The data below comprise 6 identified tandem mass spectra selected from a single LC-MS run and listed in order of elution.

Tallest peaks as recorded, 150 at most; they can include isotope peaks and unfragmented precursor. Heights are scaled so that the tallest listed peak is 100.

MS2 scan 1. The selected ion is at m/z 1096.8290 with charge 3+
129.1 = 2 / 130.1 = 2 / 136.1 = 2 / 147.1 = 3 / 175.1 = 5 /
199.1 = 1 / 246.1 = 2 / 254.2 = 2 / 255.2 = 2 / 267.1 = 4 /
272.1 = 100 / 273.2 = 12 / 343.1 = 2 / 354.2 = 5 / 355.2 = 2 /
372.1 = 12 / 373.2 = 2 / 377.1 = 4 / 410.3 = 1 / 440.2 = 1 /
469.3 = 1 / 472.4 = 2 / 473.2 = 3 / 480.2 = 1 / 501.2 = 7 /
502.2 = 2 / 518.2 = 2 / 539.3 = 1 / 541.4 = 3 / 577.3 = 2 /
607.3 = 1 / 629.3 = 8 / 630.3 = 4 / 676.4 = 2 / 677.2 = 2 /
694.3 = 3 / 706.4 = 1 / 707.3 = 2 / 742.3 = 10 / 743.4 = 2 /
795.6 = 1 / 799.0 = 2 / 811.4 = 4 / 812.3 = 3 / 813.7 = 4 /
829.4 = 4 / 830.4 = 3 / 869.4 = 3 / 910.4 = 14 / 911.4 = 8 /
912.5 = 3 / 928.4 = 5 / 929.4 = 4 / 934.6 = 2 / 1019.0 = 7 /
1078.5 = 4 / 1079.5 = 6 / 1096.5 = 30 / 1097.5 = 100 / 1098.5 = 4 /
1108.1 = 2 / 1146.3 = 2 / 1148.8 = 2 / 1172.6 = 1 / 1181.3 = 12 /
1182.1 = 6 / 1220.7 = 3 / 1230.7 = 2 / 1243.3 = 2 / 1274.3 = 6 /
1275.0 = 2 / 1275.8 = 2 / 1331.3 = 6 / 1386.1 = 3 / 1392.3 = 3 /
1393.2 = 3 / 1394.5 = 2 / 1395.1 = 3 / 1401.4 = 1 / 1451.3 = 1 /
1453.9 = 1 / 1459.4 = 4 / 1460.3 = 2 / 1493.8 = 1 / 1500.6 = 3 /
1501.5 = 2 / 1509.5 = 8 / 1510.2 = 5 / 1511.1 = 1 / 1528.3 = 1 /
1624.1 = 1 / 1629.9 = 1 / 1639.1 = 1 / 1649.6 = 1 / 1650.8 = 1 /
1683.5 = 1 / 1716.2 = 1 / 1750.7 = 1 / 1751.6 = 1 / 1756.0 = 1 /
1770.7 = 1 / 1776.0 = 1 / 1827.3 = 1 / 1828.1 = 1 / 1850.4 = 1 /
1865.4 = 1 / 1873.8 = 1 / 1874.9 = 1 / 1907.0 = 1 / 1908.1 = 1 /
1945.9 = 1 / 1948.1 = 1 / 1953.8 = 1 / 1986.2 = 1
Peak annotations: y1 +R (175.1), y2 +P (272.1), y20^2 (1181.3), y21^2 +V (1230.7), y22^2 +S (1274.3), y24^2 +QL (1395.1), y25^2 +E (1459.4), b3 +AYH (372.1), b4 +E (501.2), b5 +Q (629.3), b6 +L (742.3), b7 +S (829.4), b8 +V (928.4), b3-H2O (354.2), b7-H2O (811.4), b8-H2O (910.4), b3 isotope (373.2), b4 isotope (502.2), b5 isotope (630.3), b7 isotope (830.4)
Proposed peptide: AYHEQLSVPEITNACFEYSNQM[+15.9949]VKCDPR
Match confidence: 0.90

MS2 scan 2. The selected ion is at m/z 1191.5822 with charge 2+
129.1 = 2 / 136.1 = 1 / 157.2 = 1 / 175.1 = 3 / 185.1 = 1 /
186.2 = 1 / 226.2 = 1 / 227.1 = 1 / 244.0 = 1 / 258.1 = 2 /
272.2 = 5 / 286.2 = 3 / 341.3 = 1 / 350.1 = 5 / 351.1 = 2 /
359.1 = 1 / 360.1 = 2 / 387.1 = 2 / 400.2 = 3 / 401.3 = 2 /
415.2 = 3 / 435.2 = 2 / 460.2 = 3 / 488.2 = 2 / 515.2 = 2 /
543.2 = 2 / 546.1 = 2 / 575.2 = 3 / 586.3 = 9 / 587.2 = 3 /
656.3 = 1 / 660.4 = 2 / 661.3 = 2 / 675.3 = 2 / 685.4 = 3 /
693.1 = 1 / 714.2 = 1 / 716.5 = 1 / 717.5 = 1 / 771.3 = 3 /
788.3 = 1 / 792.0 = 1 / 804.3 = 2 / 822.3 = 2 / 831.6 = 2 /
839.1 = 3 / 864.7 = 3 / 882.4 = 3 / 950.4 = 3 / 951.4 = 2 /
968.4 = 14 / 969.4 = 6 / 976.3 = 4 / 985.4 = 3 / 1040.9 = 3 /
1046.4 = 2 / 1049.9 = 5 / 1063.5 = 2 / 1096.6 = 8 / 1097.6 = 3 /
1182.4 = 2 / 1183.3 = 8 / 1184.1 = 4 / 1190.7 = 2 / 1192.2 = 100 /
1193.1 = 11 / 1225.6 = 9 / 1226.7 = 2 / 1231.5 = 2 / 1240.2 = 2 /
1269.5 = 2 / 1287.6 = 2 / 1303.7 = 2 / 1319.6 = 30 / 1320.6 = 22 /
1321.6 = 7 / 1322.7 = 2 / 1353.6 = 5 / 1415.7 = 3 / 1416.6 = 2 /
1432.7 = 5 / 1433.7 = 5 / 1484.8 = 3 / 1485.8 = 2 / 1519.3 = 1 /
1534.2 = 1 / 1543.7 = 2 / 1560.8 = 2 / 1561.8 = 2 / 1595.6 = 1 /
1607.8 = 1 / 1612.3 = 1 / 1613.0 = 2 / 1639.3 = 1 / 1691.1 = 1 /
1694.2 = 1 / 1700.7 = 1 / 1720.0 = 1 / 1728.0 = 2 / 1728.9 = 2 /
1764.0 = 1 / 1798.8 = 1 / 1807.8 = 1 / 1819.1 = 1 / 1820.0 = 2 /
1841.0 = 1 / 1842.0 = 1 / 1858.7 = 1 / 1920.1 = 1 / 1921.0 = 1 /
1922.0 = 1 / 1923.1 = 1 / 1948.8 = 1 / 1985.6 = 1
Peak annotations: y1 +R (175.1), y3 +IA (359.1), y4 +T (460.2), y5 +D (575.2), y12 (1319.6), y12^2 (660.4), y13 +L (1432.7), y14 +Q (1560.8), b3 +YAD (350.1), b7 (822.3), b8 +Q (950.4), b9 +L (1063.5), b16 (1807.8), y1-H2O (157.2), y3-H2O (341.3), y6-H2O (685.4), y13-NH3 (1415.7), y14-NH3 (1543.7), b6-H2O (675.3), b7-H2O (804.3), b9-NH3 (1046.4), a4 (435.2), prec-NH3^2 (1183.3), b3 isotope (351.1), y12 isotope (1320.6), y13-NH3 isotope (1416.6), y13 isotope (1433.7), y14 isotope (1561.8)
Proposed peptide: YADLTEEQLPSCESLKDTIAR
Match confidence: 0.99

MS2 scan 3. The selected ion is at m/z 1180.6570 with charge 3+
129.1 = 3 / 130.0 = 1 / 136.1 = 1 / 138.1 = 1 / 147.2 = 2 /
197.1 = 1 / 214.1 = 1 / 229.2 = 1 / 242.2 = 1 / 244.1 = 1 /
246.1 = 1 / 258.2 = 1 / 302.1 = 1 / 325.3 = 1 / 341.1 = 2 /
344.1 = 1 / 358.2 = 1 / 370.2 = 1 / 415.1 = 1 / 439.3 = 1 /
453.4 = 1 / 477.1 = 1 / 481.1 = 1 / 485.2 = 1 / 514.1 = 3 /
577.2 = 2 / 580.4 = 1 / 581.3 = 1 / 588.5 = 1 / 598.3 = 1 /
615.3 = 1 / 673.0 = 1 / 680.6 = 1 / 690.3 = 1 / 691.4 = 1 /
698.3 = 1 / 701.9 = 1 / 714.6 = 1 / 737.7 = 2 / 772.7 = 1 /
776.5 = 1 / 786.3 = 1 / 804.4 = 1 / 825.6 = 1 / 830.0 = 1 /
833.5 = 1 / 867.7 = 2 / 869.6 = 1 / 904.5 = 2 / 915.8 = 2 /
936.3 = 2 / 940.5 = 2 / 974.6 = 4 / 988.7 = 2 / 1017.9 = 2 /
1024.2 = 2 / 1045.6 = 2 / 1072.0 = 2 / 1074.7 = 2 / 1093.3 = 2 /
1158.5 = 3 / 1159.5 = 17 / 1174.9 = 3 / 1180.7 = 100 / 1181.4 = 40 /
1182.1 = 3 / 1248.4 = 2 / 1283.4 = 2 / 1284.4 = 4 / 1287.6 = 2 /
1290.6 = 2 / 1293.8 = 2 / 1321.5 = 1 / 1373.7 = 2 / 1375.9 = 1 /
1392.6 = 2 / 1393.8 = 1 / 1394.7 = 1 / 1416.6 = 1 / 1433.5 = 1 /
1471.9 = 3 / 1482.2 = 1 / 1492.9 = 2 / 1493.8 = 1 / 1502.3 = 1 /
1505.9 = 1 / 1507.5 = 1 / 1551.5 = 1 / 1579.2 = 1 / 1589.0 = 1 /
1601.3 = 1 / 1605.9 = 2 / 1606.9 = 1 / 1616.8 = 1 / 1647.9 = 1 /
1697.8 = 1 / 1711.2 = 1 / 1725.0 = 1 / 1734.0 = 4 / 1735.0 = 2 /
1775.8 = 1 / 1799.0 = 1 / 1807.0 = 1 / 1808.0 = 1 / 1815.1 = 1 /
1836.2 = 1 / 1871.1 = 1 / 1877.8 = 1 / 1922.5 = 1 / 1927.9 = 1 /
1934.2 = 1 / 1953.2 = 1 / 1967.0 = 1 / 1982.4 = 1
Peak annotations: y1 +K (147.2), y2 +V (246.1), y8^2 (439.3), y9 +P (974.6), y10 +A (1045.6), y12 +TF (1293.8), y14 +IV (1505.9), y17 +PGM[+15.9949] (1807.0), y17^2 (904.5), y26^2 (1373.7), y28^2 +PV (1471.9), b4 (341.1), b7 +GTV (598.3), b15 (1393.8), b16 +V (1492.9), b17 +L (1605.9), b18 +K (1734.0), b18^2 (867.7), b25^2 (1248.4), b30^3 (988.7), y1-H2O (129.1), y2-NH3 (229.2), b7-H2O (580.4), b9-H2O (776.5), b10-H2O (833.5), b20-NH3 (1871.1), a5 (370.2), b15 isotope (1394.7), b16 isotope (1493.8), b17 isotope (1606.9), b18 isotope (1735.0), y17 isotope (1808.0)
Proposed peptide: IGGIGTVPVGRVETGVLKPGM[+15.9949]IVTFAPSNVTTEVK
Match confidence: 0.98

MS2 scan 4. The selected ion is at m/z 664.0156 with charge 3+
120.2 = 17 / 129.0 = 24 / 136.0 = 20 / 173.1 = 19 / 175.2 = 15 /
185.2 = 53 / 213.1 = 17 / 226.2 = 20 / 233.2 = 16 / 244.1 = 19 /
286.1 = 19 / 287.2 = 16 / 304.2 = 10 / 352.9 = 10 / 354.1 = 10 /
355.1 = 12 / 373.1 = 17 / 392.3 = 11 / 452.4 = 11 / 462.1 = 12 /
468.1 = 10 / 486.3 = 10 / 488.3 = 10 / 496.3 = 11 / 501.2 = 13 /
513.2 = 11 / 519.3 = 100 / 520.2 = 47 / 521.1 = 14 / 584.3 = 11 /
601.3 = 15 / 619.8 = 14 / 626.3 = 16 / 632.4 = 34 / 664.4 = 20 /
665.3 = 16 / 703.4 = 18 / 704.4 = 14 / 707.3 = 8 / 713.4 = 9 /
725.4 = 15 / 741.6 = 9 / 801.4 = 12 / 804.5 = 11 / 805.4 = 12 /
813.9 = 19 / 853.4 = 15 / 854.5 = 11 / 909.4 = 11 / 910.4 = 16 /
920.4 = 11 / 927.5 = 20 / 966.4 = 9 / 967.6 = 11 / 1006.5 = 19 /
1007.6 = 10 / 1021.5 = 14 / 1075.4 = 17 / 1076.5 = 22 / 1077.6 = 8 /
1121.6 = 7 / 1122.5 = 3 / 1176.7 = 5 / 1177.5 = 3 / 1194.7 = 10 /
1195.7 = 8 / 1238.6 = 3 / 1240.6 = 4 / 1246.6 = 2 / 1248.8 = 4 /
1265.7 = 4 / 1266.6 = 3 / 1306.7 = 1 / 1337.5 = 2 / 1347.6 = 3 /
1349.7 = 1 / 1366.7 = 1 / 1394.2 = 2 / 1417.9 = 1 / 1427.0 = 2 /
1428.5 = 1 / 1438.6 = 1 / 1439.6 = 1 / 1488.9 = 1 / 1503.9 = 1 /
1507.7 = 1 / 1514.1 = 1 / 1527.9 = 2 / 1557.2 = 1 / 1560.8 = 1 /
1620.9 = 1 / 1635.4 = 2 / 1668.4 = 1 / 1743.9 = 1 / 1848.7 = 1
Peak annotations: y5 (519.3), y6 +L (632.4), y7 +A (703.4), y8 +T (804.5), y10 +SD (1006.5), y12 +GM (1194.7), y13 +A (1265.7), b2 +IV (213.1), b6 (626.3), b7 +V (725.4), b9 +AG (853.4), b17^2 (813.9), y1-H2O (129.0), y5-H2O (501.2), y12-H2O (1176.7), y14-NH3 (1347.6), b7-H2O (707.3), b10-H2O (966.4), a2 (185.2), y5 isotope (520.2), y10 isotope (1007.6), y12 isotope (1195.7), y13 isotope (1266.6)
Proposed peptide: IVGLDQVAGMSDTALPGAFK
Match confidence: 0.99

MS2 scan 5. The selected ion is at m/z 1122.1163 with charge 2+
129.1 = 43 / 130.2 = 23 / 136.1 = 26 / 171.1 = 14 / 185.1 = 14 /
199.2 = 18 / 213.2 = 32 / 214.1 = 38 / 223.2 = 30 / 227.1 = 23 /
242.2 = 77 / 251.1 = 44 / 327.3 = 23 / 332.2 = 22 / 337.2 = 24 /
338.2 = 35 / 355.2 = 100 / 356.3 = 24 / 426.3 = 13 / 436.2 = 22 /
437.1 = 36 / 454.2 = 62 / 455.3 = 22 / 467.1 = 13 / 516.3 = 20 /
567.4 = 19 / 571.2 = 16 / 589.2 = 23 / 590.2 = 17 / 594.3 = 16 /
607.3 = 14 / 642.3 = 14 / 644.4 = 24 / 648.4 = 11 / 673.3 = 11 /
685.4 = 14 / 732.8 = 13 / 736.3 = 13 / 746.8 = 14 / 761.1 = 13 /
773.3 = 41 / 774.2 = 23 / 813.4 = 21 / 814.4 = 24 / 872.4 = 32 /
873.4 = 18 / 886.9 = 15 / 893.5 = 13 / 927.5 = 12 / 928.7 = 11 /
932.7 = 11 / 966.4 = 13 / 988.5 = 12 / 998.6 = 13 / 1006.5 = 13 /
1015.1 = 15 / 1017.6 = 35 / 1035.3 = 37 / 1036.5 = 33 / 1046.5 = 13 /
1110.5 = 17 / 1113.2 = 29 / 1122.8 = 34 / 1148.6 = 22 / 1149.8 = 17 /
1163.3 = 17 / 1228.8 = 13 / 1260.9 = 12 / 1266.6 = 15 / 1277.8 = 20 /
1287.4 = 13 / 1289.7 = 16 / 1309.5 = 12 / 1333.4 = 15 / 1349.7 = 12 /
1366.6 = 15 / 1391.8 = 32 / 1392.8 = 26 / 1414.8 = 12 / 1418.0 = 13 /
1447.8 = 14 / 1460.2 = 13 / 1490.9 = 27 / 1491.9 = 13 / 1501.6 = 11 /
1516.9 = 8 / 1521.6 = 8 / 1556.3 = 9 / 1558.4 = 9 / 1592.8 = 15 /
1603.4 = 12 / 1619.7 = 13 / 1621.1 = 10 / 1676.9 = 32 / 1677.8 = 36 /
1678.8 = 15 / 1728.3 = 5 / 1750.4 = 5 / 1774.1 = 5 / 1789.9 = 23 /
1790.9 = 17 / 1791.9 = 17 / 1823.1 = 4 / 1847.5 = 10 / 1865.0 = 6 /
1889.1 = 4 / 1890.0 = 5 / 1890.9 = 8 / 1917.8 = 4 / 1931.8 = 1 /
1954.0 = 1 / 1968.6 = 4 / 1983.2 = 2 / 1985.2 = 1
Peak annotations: y4 (516.3), y5 +Q (644.4), y6 +E (773.3), y7 +V (872.4), y8 +Y (1035.3), y9 +L (1148.6), y10 +E (1277.8), y11 +N (1391.8), y12 +V (1490.9), y13 +E (1619.7), y14 +G (1676.9), y15 +L (1789.9), y16 +V (1889.1), b2 +QL (242.2), b3 +L (355.2), b4 +V (454.2), b5 +L (567.4), b9 (966.4), y1-H2O (129.1), b3-H2O (337.2), b3-NH3 (338.2), b4-H2O (436.2), b4-NH3 (437.1), b6-NH3 (607.3), b7-NH3 (736.3), b16-H2O (1823.1), a2 (214.1), a3 (327.3), a4 (426.3), prec-H2O^2 (1113.2), Imm-Y (136.1), b3 isotope (356.3), b4 isotope (455.3), y6 isotope (774.2), y7 isotope (873.4), y9 isotope (1149.8), y11 isotope (1392.8), y12 isotope (1491.9), y14 isotope (1677.8), y15 isotope (1790.9), y16 isotope (1890.0)
Proposed peptide: QLLVLGEVNELYVEQLQQK
Match confidence: 0.99

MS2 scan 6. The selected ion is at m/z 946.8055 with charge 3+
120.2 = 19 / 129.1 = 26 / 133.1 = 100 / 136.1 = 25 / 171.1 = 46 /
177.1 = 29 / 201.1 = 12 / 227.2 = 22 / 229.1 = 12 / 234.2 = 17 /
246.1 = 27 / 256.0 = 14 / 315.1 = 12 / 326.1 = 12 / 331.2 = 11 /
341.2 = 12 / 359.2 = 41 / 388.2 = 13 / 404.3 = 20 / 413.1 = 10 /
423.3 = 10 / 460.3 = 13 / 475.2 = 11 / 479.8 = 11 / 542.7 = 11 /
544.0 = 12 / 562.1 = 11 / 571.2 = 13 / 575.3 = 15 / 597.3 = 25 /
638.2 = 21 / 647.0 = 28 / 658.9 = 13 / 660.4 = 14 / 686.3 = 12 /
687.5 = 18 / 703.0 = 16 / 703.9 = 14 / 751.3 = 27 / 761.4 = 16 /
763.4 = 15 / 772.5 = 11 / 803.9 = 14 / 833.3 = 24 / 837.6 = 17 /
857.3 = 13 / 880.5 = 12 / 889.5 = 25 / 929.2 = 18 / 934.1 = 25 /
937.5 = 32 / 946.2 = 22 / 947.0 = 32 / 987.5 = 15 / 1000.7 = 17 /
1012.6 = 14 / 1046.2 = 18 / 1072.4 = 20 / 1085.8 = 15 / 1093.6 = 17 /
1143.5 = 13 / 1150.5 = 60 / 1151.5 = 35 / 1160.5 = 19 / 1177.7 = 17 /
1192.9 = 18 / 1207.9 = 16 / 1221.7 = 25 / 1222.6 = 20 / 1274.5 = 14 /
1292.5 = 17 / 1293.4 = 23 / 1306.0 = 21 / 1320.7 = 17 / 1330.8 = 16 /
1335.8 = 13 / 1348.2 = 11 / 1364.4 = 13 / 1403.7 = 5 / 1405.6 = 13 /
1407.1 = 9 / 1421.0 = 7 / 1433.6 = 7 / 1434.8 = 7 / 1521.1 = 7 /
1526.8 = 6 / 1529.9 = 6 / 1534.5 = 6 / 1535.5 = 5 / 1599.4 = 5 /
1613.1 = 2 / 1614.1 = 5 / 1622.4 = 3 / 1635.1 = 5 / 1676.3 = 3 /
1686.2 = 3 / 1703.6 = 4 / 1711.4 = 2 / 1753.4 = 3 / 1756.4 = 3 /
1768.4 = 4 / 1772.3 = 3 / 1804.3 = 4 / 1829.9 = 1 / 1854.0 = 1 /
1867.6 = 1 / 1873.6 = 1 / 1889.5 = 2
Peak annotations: y2 +SK (234.2), y4 +GI (404.3), y5 +A (475.2), y7 +FE (751.3), y8 +E (880.5), y9 +G (937.5), y11 +GV (1093.6), y12 +G (1150.5), y13 +A (1221.7), y14 +V (1320.7), y15 +I (1433.6), b2 +NM (246.1), b3 +I (359.2), b4 +T (460.3), b8 (833.3), b13 (1292.5), b14 +L (1405.6), y1-H2O (129.1), y16-NH3 (1529.9), b2-NH3 (229.1), b3-H2O (341.2), b13-H2O (1274.5), a3 (331.2), Imm-F (120.2), y12 isotope (1151.5), y13 isotope (1222.6), y15 isotope (1434.8)
Proposed peptide: NMITGTSQADCAVLIVAGGVGEFEAGISK
Match confidence: 0.99

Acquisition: The analysed material came from Xenopus laevis. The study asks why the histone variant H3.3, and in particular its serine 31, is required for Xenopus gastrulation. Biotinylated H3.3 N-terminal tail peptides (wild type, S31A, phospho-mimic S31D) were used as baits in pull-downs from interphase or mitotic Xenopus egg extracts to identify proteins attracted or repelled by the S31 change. Sample conditions: material: egg extract; extract: biotinylated H3.3 N-terminal tail peptide pull-down, streptavidin beads. The peptides result from digestion with trypsin. Fragmentation by HCD; spectra measured on Orbitrap Fusion. Fragments were measured at unit resolution, so match them within 0.5 m/z.